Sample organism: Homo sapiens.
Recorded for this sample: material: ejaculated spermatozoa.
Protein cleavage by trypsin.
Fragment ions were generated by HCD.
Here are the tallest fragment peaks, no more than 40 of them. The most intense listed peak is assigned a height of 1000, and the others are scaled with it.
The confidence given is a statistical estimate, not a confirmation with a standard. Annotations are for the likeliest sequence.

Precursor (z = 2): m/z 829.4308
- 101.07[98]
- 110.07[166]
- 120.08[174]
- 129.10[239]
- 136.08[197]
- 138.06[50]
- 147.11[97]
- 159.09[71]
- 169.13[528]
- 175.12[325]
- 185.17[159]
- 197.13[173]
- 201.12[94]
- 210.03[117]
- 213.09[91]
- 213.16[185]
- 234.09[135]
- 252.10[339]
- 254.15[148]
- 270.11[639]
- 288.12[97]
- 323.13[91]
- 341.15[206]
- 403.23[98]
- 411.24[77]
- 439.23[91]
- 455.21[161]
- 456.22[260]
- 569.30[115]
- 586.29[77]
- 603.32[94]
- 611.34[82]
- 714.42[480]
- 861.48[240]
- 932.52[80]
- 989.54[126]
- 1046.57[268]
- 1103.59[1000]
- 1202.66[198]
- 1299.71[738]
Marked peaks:
- y_1, 175.12
- y_3, 403.23
- y_6, 714.42
- y_7, 861.48
- y_8, 932.52
- y_9, 989.54
- y_10, 1046.57
- y_11, 1103.59
- y_12, 1202.66
- y_13, 1299.71
- b_3, 288.12
- b_5, 456.22
- b_3-H2O, 270.11
- b_4-H2O, 341.15
- internal PV-CO, 169.13
- internal IV-CO, 185.17
- internal PV, 197.13
- internal IV, 213.16
- internal PVG, 254.15
- internal PVGGGA, 439.23
- imm F, 120.08
First choice: [Acetyl]-GSTAPVGGGAFPTIVER [confident, 99%]
Modified residues: acetylation on the N-terminus
Chemical formula: C73H116N20O24
Precursor mass error: -0.1 ppm
Intensity explained: 72%
From protein: Protein disulfide-isomerase A6 (PDIA6, Q15084)
Residues: 393-409
Species: Homo sapiens
Precursor neutral mass: 1656.847 Da